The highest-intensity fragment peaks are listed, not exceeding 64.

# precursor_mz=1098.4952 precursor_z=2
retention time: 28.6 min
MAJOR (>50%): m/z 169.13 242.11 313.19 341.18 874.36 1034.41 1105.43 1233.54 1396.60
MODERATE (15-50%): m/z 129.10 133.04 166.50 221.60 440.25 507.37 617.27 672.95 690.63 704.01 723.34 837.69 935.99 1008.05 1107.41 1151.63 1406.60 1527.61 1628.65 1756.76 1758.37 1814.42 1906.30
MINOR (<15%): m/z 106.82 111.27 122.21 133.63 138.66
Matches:
1. SGPVVQTMYKAC[+57.0215]PC[+57.0215]GPC[+57.0215]QR (99%)
Calculated mass: 2194.9744 Da; Precursor error: +0.6 ppm; Matched intensity: 54%; Observed mass: 2194.976 Da
Peak labels: 133.04 (imm. C(cam)); 242.11 (b3+); 313.19 (a4+); 341.18 (b4+); 440.25 (b5+); 617.27 (y5+); 874.36 (y7+); 1034.41 (y8+); 1105.43 (y9+); 1233.54 (y10+); 1396.60 (y11+); 1527.61 (y12+); 1756.76 (y14+)

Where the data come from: Conditions of this sample: run type: standard. Tandem mass spectra were obtained by HCD. No biological sample was used; the peptides were synthesised.